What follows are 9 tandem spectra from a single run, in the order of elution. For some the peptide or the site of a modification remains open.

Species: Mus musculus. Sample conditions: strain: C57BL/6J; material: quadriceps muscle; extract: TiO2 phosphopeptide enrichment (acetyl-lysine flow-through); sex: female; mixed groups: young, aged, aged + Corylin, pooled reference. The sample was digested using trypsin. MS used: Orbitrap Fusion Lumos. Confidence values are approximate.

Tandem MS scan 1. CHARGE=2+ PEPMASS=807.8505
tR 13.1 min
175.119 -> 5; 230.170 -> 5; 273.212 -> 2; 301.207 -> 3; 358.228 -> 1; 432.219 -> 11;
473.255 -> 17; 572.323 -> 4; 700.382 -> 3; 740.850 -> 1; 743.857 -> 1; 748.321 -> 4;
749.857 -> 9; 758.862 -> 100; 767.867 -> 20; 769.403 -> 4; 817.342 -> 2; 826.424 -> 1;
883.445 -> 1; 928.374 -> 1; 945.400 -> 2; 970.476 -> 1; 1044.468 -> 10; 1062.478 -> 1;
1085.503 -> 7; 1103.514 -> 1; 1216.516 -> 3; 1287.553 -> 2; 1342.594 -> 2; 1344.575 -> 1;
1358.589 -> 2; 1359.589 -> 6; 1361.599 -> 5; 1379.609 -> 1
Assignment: (+229.16)-AGDVQS(+79.97)GGSDQER, secure, 99%
Peak assignments: y1 175.12, tag ion 230.17, a1 273.21, b1 301.21, b2 358.23, y3 432.22, b3 473.26, b4 572.32, b5 700.38, y7 748.32, precursor-H3PO4(2+) 758.86, b6-H3PO4 769.40, y8-H3PO4 817.34, b7-H3PO4 826.42, b8-H3PO4 883.45, y9-H3PO4 945.40, b9-H3PO4 970.48, y10-H3PO4 1044.47, b10-H3PO4 1085.50, y12-H3PO4 1216.52, b12-H3PO4 1342.59

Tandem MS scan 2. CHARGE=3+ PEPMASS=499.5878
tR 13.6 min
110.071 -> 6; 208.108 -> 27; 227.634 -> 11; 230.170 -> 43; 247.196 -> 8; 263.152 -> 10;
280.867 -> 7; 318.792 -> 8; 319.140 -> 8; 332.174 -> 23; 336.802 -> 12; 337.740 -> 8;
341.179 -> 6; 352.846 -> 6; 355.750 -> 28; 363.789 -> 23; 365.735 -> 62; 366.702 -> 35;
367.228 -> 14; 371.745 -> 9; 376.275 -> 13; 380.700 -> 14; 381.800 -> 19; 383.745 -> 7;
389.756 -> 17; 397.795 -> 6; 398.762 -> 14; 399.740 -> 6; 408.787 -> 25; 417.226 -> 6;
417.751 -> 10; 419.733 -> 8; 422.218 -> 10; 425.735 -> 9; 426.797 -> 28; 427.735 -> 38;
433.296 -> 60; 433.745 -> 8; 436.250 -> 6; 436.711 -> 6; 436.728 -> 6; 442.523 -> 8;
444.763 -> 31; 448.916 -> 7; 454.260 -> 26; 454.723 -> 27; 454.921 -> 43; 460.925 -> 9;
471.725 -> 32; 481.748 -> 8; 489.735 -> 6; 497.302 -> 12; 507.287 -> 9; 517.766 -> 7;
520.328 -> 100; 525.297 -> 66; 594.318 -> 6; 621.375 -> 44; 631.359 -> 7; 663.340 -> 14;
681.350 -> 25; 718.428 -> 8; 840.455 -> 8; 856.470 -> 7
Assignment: (+229.16)-HSASS(+79.97)PTSGK(+229.16), favoured, 75% / (+229.16)-HSAS(+79.97)SPTSGK(+229.16), outside chance, 25%
Peak assignments, assuming the first: imm. H 110.07, b2(2+) 227.63, tag ion 230.17, b3(2+) 263.15, b5-H3PO4(2+) 341.18, b1 367.23, y1 376.28, y2 433.30, b2-H2O 436.25, b2 454.26, a3 497.30, b3-H2O 507.29, y3 520.33, b3 525.30, b4-H2O 594.32, y4 621.38, b5-H3PO4 681.35, y5 718.43

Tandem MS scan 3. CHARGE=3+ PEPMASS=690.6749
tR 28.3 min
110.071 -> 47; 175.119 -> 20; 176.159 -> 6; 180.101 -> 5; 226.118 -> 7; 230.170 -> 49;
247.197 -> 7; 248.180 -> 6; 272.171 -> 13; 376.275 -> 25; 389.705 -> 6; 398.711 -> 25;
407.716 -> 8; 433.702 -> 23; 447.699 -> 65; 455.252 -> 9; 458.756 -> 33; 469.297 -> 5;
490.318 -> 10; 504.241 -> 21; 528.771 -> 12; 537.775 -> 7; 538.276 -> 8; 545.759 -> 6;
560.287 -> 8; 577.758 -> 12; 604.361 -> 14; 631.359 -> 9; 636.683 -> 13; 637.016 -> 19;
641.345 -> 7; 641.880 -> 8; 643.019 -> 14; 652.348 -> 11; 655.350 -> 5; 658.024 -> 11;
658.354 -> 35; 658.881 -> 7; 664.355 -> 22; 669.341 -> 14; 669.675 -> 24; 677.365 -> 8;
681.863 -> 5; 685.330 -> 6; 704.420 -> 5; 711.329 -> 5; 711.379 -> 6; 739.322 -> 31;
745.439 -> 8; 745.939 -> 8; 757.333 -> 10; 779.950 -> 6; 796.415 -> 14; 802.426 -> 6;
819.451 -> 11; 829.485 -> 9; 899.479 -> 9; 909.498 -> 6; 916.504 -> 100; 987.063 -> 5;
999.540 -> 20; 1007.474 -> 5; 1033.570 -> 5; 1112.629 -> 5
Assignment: (+229.16)-S(+79.97)SSSVHLM(+15.99)PQSNNK(+229.16), uncertain, 55% / (+229.16)-SSS(+79.97)SVHLM(+15.99)PQSNNK(+229.16), outside chance, 20% / (+229.16)-SS(+79.97)SSVHLM(+15.99)PQSNNK(+229.16), outside chance, 20%
Peak assignments, assuming the first: imm. H 110.07, int(PQ) 226.12, tag ion 230.17, y1 376.28, b6-H3PO4(2+) 398.71, b6(2+) 447.70, b7-H3PO4(2+) 455.25, y6(2+) 458.76, y2 490.32, b7(2+) 504.24, b8-H3PO4(2+) 528.77, b4-H3PO4 560.29, b8(2+) 577.76, y3 604.36, precursor-CH4SO(3+) 669.34, precursor-CH4SO(3+) isotope 669.68, b5-H2O 739.32, b5 757.33, b6-H3PO4 796.42, y5-NH3 802.43, y5 819.45, y6-NH3 899.48, b7-H3PO4 909.50, y6 916.50, y7-CH4SO 999.54, b7 1007.47, y8-CH4SO 1112.63

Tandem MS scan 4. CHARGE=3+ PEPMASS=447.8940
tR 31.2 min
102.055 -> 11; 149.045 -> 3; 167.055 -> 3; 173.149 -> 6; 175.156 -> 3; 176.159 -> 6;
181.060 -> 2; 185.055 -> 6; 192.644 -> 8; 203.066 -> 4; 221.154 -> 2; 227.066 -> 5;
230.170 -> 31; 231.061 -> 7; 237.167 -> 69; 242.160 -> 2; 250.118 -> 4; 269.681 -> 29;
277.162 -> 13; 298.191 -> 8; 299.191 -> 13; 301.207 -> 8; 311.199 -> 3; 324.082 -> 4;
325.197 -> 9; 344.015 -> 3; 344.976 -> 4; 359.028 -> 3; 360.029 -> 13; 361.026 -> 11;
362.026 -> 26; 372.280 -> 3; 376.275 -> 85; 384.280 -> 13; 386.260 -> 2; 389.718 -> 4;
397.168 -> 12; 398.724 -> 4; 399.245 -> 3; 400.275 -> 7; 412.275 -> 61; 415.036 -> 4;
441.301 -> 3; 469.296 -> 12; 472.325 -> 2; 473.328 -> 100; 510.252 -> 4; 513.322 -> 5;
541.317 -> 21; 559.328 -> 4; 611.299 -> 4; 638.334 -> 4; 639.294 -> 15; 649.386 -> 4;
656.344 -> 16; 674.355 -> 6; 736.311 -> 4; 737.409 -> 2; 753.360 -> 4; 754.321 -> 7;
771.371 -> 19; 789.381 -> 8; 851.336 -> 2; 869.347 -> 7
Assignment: (+229.16)-S(+79.97)LEDDPK(+229.16), secure, 99%
Peak assignments: imm. E 102.06, int(DD-CO) 203.07, tag ion 230.17, int(DD) 231.06, y2(2+) 237.17, y1 376.28, b1 397.17, b2-H3PO4 412.28, y2 473.33, b2 510.25, b3-H3PO4 541.32, a3 611.30, b3 639.29, b4-H3PO4 656.34, b4-H2O 736.31, b4 754.32, b5-H3PO4 771.37, b5-H2O 851.34, b5 869.35

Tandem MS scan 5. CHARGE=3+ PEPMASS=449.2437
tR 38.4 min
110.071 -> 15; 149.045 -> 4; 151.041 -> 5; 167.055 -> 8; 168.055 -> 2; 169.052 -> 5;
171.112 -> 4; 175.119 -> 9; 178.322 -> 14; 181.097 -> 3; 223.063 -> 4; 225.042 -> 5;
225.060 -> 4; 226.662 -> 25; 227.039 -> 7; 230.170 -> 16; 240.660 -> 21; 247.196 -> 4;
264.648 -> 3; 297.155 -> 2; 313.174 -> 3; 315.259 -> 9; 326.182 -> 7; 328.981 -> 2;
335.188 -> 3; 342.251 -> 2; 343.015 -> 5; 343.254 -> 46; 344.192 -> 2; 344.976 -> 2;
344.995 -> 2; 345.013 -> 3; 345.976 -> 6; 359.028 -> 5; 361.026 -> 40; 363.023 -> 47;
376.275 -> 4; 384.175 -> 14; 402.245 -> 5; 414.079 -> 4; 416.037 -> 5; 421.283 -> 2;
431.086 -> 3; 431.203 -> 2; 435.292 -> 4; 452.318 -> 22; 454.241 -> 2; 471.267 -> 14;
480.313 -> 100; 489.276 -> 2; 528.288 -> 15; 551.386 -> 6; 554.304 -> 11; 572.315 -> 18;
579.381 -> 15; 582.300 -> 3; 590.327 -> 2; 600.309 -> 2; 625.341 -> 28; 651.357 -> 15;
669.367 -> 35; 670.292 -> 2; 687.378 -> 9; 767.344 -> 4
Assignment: (+229.16)-LHVPT(+79.97)SQVR, uncertain, 50% / (+229.16)-LHVPTS(+79.97)QVR, uncertain, 50%
Peak assignments, assuming the first: imm. H 110.07, y1 175.12, tag ion 230.17, b2(2+) 240.66, a1 315.26, y6-H3PO4(2+) 335.19, b1 343.25, y6(2+) 384.18, y3 402.25, a2 452.32, y4-H2O 471.27, b2 480.31, y4 489.28, a3 551.39, y5-H3PO4 572.32, b3 579.38, y6-H3PO4 669.37, y5 670.29, y6 767.34

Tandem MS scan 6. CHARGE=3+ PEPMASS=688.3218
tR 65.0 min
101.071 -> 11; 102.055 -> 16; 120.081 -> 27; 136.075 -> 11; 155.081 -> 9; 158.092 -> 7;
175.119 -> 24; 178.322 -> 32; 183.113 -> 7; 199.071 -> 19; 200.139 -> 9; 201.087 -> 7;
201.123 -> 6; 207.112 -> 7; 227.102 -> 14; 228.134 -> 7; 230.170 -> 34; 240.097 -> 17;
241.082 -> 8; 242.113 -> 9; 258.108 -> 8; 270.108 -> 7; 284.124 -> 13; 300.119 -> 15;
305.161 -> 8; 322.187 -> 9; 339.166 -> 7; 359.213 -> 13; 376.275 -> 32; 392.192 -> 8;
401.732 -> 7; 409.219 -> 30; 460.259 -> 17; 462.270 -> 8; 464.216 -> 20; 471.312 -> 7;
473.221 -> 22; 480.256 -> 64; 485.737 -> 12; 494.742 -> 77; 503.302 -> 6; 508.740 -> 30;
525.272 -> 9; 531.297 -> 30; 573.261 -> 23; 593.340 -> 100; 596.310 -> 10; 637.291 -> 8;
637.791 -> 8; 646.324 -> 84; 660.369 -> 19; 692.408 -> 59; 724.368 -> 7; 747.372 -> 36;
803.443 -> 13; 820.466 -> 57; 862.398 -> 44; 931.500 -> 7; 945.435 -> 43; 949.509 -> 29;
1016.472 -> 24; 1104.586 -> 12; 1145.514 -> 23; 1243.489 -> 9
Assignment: (+229.16)-ETADTDT(+79.97)AEQVIASFR, secure, 99%
Peak assignments: imm. Q 101.07, imm. E 102.06, imm. F 120.08, y1-NH3 158.09, y1 175.12, int(QV-CO) 200.14, int(AE) 201.09, int(QV) 228.13, tag ion 230.17, int(EQ-H2O) 240.10, int(EQ) 258.11, y2-NH3 305.16, y2 322.19, b1 359.21, y3-NH3 392.19, y7-H2O(2+) 401.73, y3 409.22, b2 460.26, y4 480.26, a3 503.30, b3 531.30, y5 593.34, b4 646.32, y6 692.41, b5 747.37, y7-NH3 803.44, y7 820.47, b6 862.40, y8-H2O 931.50, b7-H3PO4 945.44, y8 949.51, b8-H3PO4 1016.47, b9-H3PO4 1145.51, b9 1243.49

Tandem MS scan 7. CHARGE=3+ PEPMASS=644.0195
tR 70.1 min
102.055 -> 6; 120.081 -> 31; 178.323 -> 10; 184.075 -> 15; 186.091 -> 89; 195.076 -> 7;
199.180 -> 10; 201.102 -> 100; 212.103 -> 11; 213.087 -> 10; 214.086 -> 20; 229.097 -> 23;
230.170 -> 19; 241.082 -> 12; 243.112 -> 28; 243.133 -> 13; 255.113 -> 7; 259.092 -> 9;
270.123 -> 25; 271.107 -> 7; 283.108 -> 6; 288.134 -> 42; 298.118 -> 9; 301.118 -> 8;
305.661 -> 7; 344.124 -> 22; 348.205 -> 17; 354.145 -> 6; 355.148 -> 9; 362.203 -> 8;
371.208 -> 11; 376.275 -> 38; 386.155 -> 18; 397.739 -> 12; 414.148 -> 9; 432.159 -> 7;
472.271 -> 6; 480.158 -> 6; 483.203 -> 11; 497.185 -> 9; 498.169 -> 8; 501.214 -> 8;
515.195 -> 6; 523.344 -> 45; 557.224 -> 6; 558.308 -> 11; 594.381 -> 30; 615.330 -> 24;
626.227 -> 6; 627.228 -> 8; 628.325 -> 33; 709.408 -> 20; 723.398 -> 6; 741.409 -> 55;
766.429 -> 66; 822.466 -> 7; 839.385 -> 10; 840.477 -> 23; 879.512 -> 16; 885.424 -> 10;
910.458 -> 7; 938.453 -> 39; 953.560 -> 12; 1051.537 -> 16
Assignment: (+229.16)-NQS(+79.97)SLVLIGDAFK(+229.16), uncertain, 50% / (+229.16)-NQSS(+79.97)LVLIGDAFK(+229.16), uncertain, 45%
Peak assignments, assuming the first: imm. F 120.08, tag ion 230.17, y1 376.28, b2 472.27, y2 523.34, y3 594.38, b4-H3PO4 628.33, y4 709.41, b5-H3PO4 741.41, y5 766.43, b5 839.39, b6-H3PO4 840.48, y6 879.51, a6 910.46, b6 938.45, b7-H3PO4 953.56, b7 1051.54

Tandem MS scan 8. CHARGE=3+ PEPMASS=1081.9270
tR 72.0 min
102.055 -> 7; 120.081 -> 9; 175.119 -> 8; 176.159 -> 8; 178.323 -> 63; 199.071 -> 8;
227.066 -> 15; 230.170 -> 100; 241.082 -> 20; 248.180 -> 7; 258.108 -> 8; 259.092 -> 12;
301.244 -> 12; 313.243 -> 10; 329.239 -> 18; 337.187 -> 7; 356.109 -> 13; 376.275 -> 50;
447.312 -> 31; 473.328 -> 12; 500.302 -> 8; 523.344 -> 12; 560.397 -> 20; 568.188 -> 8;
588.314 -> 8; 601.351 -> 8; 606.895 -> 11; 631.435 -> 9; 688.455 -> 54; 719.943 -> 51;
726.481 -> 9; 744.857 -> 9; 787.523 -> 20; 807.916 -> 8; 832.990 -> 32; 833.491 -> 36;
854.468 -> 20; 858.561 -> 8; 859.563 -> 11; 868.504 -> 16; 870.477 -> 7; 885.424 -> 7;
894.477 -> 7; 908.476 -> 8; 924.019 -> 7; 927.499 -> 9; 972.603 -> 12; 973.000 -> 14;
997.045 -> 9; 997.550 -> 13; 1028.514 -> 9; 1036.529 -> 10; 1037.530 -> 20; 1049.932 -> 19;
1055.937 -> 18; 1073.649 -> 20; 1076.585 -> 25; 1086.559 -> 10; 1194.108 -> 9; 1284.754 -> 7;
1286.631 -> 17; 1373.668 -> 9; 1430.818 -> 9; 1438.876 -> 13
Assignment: (+229.16)-VGNEY(+79.97)VTK(+229.16)GQTVEQVTNAVGALAK(+229.16), probable, 95%
Peak assignments: imm. E 102.06, tag ion 230.17, a1 301.24, b1 329.24, y1 376.28, y2 447.31, b3 500.30, y3 560.40, y4 631.44, y5 688.46, y6 787.52, b10(2+) 807.92, y7 858.56, y8 972.60, b14(2+) 1036.53, y9 1073.65

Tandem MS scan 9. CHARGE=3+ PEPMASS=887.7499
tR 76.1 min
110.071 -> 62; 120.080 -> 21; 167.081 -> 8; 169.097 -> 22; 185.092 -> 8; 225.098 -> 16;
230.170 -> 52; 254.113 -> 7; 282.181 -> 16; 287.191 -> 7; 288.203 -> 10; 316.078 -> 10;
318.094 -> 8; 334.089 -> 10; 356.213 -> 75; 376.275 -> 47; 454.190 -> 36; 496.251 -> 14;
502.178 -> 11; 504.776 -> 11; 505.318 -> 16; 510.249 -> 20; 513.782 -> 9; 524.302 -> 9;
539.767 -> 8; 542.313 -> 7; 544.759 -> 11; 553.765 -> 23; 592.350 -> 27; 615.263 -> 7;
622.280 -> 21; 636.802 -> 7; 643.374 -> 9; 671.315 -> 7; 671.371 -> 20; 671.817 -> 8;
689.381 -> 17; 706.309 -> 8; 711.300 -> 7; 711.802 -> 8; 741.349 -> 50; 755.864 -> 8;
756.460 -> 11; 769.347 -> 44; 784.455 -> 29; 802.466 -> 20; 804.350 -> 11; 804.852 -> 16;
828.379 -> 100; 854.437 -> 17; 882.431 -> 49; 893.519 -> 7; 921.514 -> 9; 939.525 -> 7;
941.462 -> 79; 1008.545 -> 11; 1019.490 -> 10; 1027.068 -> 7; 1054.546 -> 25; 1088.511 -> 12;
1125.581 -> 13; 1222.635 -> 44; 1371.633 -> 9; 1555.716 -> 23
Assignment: (+229.16)-GS(+79.97)PAFLHSPSC(+45.99)PAIISC(+45.99)SEK(+229.16), secure, 99%
Peak assignments: imm. H 110.07, imm. F 120.08, int(SP-H2O) 167.08, int(PA) 169.10, int(SP) 185.09, int(HS) 225.10, tag ion 230.17, int(PAI) 282.18, b1 287.19, int(PSC(+45.99)-H2O) 316.08, int(C(+45.99)PA) 318.09, int(PSC(+45.99)) 334.09, b2-H3PO4 356.21, y1 376.28, b2 454.19, int(PSC(+45.99)PA) 502.18, b8-H3PO4(2+) 504.78, y2 505.32, b7(2+) 510.25, b4-H3PO4 524.30, b8-H2O(2+) 544.76, b8(2+) 553.77, y3 592.35, int(PSC(+45.99)PAI) 615.26, b4 622.28, b10-H2O(2+) 636.80, b11-H3PO4(2+) 671.32, b5-H3PO4 671.37, b11-H3PO4(2+) isotope 671.82, b11-H2O(2+) 711.30, b11-H2O(2+) isotope 711.80, y4 741.35, b5 769.35, b6-H3PO4 784.46, b13(2+) 804.35, b13(2+) isotope 804.85, y5 828.38, a6 854.44, b6 882.43, b7-H3PO4 921.51, y6 941.46, b8-H3PO4 1008.55, b7 1019.49, y7 1054.55, b8-H2O 1088.51, y8 1125.58, y9 1222.64, y10 1371.63, y12 1555.72